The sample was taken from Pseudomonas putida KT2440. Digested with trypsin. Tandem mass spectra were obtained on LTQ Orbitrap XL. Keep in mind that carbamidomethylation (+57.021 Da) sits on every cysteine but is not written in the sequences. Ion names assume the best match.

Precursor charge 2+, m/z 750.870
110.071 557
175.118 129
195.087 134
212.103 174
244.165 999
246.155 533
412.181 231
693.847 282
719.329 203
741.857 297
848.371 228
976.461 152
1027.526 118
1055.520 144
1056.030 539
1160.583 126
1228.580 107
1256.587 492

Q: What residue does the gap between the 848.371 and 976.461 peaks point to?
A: The gap comes to 128.090. The residue that fits is lysine (K), residue mass 128.095.

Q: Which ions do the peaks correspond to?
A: 175.12 -> y(1) +R, 246.16 -> y(2) +A, 719.33 -> y(7), 848.37 -> y(8) +E, 976.46 -> y(9) +K, 1160.58 -> y(11) +AL, 693.85 -> y(13)(2+) +PE, 212.10 -> b(2) +NP, 412.18 -> b(4) +EA, 741.86 -> prec-H2O(2+)

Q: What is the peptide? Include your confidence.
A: NPEALKEAEASDAR
Probability: 0.99

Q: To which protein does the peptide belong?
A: Amidase family protein (PP_2932, Q88IR7), residues 53 to 66.

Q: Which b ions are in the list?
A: b2 and b4.